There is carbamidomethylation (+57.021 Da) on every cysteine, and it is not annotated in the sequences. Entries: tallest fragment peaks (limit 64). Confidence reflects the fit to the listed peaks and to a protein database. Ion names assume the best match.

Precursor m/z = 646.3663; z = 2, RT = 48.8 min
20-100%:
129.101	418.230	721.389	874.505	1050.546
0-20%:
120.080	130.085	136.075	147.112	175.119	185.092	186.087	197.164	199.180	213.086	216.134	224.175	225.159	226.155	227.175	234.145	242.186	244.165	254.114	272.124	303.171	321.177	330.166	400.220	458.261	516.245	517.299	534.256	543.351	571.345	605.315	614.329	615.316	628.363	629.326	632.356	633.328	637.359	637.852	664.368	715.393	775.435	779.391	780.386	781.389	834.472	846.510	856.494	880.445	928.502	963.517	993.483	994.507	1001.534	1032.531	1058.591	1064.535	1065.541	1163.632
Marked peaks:
- immonium F, 120.08
- y1-H2O, 129.10
- y1-NH3, 130.09
- y1, 147.11
- internal-PS, 185.09
- y2-H2O, 216.13
- b2-H2O, 224.18
- b2-NH3, 225.16
- y2, 234.15
- b2, 242.19
- internal-PSS-H2O, 254.11
- internal-PSS, 272.12
- y3, 321.18
- internal-LSE, 330.17
- y4-H2O, 400.22
- y4, 418.23
- b4, 458.26
- y5, 517.30
- a5, 543.35
- b5, 571.35
- b6, 628.36
- precursor-H2O++, 637.36
- precursor-NH3++, 637.85
- y6, 664.37
- y7, 721.39
- b7, 775.44
- y8, 834.47
- a8, 846.51
- b8-H2O, 856.49
- b8, 874.51
- y9, 963.52
- y10-H2O, 1032.53
- y10, 1050.55
- b10, 1058.59
- y11, 1163.63
Assignment: KLSELGFVPSSK (99%)
Elemental formula: C59H98N14O18
Theoretical neutral mass: 1290.7184 Da
Precursor error: -0.2 ppm
Explained intensity: 79%
Bond coverage: 11 of 11
Protein: L-ascorbate peroxidase (KIW84_073920, A0A9D4ZZP7)
Residues whose order the peaks leave open: none

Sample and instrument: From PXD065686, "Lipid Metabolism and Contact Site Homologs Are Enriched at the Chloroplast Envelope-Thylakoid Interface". Species: Lathyrus oleraceus. Recorded for this sample: material: chloroplast membrane fraction; extract: sucrose gradient membrane fraction, in-gel tryptic digest. Protease: trypsin. The peptides were measured on Orbitrap Eclipse.